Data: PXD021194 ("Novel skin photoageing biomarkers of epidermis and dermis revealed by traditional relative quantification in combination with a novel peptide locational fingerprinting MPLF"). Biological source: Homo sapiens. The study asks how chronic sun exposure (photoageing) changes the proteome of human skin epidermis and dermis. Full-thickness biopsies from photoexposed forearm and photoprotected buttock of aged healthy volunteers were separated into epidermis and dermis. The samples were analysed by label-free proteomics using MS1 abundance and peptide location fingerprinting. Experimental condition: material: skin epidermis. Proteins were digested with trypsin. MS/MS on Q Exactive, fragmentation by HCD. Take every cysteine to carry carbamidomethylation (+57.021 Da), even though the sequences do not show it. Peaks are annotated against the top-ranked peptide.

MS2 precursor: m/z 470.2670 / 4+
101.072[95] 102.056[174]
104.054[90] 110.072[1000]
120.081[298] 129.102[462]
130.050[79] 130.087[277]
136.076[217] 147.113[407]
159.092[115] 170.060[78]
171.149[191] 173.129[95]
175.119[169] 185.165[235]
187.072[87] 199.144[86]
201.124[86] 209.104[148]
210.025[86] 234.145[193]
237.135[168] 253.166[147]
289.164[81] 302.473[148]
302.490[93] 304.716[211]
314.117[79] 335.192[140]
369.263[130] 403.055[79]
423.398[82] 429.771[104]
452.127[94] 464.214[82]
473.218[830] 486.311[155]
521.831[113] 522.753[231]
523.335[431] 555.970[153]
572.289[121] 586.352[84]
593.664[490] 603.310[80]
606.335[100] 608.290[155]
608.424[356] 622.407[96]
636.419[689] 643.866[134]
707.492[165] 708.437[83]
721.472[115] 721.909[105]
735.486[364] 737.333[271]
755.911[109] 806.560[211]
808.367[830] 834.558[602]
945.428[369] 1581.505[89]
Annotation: 102.056 is E immonium, 110.072 is H immonium, 129.102 is y1-H2O, 130.087 is y1-NH3, 147.113 is y1, 171.149 is int. VV-CO, 185.165 is a2, 199.144 is int. VV, 209.104 is int. HA, 234.145 is y2, 237.135 is int. VH, 253.166 is b5-H2O++, 335.192 is y3, 369.263 is b3, 464.214 is y9-H2O++, 473.218 is y9++, 522.753 is y10++, 523.335 is b5, 555.970 is y16+++, 572.289 is y11++, 593.664 is y17+++, 608.290 is y6, 608.424 is a6, 636.419 is b6, 707.492 is a7, 721.909 is b14++, 735.486 is b7, 737.333 is y7, 806.560 is a8, 808.367 is y8, 834.558 is b8, 945.428 is y9
Best candidate: VLRPGLVVVHAEDGTTSK - 99%
Theoretical neutral mass: 1877.0371 Da | Precursor mass error: +1.0 ppm | Intensity explained: 74% | Backbone bonds with an ion: 15 of 17 | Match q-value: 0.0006 | Source protein: ATP synthase F(1) complex subunit delta, mitochondrial (ATP5F1D, P30049) | Position in protein: 79-96 | Organism: Homo sapiens | Termini: one end was not made by the enzyme | Stretches of unproven order: P4-G5, D13-G14